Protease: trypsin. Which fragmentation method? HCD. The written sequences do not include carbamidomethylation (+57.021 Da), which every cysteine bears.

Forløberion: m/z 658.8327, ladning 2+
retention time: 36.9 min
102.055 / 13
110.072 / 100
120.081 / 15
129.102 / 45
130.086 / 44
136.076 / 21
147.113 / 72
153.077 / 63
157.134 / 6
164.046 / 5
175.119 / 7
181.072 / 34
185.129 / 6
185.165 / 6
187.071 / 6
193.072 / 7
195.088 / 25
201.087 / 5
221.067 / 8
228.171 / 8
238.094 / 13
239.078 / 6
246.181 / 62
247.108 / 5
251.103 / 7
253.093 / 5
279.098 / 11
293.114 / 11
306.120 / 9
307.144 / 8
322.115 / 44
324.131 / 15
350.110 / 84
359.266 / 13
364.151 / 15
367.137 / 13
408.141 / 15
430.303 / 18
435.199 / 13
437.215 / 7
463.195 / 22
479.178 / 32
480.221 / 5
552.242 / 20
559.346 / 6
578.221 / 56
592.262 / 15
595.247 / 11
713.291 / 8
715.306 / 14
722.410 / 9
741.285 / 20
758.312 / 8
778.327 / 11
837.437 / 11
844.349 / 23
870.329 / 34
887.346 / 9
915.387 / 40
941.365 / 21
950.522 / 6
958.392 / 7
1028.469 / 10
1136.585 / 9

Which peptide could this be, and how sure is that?
[+43.0058]-HGEIDYEAIVK, probability 99%

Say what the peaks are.
imm E	102.06
imm H	110.07
y1-18	129.10
y1-17	130.09
imm Y	136.08
y1	147.11
a1	153.08
internal AI-28	157.13
b1	181.07
internal AI	185.13
internal GE	187.07
internal EA	201.09
y2-18	228.17
b2	238.09
y2	246.18
internal DY-28	251.10
internal DY	279.10
internal YE	293.11
y3	359.27
internal YEA	364.15
b3	367.14
internal DYE	408.14
y4	430.30
internal DYEA	479.18
b4	480.22
y5	559.35
b5	595.25
y6	722.41
b6	758.31
y7	837.44
b7	887.35
y8	950.52
b8	958.39
y10	1136.59

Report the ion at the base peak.
The ion imm H gives the peak at m/z 110.072; it corresponds to the immonium ion of histidine.

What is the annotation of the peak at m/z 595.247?
What appears at m/z 595.247 is b5, namely the first 5 residues (HGEID), charge 1+.

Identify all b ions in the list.
b1, b2, b3, b4, b5, b6, b7 and b8.

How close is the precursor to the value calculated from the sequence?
+7.6 ppm, based on a calculated m/z of 658.8277.